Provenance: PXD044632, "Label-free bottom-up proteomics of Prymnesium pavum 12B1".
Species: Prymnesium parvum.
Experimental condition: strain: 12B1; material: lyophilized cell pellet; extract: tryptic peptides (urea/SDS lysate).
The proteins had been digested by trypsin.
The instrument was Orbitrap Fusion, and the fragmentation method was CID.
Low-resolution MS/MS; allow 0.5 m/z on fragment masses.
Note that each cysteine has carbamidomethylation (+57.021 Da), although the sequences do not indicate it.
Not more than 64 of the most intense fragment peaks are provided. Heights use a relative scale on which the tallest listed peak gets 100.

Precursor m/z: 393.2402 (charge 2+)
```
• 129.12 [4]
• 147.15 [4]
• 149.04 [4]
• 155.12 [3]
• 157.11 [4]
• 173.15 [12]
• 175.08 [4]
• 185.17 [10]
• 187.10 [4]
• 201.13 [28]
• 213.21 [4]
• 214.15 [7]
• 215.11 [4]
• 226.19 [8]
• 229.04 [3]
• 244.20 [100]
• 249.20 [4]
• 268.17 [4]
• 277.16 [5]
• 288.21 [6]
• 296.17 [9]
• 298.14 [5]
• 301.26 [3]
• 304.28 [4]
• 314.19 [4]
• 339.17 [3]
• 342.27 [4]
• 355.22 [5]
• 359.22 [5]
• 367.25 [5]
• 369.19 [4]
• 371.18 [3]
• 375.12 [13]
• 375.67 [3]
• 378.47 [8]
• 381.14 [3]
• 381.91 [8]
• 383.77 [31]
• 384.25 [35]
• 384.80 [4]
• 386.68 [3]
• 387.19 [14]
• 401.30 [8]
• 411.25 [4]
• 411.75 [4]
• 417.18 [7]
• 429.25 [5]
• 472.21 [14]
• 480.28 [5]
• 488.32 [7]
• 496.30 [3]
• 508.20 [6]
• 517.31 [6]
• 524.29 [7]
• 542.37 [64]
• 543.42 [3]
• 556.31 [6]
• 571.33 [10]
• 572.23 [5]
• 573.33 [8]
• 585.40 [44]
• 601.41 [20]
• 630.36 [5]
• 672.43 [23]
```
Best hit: ISLLDPK
Est. probability: 0.75
Lower-ranked matches: LSLLDPK 0.20
The I/L forms fit the peaks equally well.
Matched peaks, assuming the first:
mz,ion
129.12,y1-H2O
147.15,y1
173.15,a2
201.13,b2
226.19,y2-H2O
244.20,y2
296.17,b3-H2O
314.19,b3
359.22,y3
384.25,precursor-H2O++
472.21,y4
524.29,b5-H2O
542.37,b5
543.42,b5 isotope
585.40,y5
672.43,y6